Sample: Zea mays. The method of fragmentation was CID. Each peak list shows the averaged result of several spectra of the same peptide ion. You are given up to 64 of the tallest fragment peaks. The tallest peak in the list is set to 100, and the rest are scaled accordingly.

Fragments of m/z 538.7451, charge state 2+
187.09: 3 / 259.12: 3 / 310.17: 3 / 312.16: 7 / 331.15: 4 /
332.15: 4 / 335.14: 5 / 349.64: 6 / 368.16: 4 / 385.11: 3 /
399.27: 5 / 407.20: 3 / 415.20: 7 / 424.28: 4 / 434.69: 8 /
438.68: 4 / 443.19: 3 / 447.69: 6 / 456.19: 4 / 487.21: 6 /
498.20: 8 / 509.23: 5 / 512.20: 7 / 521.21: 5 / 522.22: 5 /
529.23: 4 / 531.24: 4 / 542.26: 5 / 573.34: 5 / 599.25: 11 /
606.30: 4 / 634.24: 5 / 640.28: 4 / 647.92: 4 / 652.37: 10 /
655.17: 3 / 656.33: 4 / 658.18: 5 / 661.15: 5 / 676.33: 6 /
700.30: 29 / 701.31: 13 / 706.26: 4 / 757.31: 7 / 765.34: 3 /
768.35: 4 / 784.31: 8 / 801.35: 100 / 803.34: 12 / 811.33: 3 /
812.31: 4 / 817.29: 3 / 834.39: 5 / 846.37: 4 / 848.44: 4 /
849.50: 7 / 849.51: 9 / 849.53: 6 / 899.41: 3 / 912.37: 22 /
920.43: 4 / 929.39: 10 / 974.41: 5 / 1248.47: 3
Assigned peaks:
335.14 → y2 +C(cam)R
498.20 → y3 +Y
599.25 → y4 +T
700.30 → y5 +T
801.35 → y6 +T
929.39 → y7 +Q
784.31 → y6-NH3
912.37 → y7-NH3
456.19 → y7-H2O++
331.15 → int. QTT
701.31 → y5 M+1
Candidates:
#1 FQTTTYC(cam)R	confident, 99%
Modifications: carbamidomethylation on C7
Chemical formula: C46H69N13O15S
Intensity explained: 45%
Cleavages seen: 6 of 7
Residues the ladder does not order: C7-R8